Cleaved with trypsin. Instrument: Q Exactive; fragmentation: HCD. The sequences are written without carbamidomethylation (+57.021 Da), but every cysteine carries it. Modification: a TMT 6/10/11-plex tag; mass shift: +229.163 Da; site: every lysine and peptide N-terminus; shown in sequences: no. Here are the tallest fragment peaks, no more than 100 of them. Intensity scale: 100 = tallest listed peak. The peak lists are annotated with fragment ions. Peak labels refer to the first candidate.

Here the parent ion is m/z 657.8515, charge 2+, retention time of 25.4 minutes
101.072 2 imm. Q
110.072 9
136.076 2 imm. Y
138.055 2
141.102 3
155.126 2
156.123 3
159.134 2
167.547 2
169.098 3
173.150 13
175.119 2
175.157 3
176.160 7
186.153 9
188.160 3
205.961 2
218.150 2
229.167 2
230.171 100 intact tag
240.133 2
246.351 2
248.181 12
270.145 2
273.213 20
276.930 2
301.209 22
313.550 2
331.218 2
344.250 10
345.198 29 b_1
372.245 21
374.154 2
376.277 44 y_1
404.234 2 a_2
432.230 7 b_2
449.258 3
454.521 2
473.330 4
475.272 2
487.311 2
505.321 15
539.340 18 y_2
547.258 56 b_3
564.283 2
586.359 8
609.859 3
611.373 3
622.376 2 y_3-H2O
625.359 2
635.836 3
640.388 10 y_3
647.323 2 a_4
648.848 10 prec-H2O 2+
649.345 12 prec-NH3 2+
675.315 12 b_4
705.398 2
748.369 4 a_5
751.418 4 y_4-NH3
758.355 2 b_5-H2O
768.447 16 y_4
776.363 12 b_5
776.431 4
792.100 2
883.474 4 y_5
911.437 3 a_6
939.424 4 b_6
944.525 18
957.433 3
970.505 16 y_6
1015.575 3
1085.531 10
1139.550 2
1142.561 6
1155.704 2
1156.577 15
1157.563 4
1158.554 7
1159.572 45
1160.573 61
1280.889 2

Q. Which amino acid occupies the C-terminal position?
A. Lysine, K.

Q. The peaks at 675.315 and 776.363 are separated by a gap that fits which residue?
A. Difference 101.048, in line with threonine (T) (residue mass 101.048).

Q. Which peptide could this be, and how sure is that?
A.
1. DSDQTYK | secure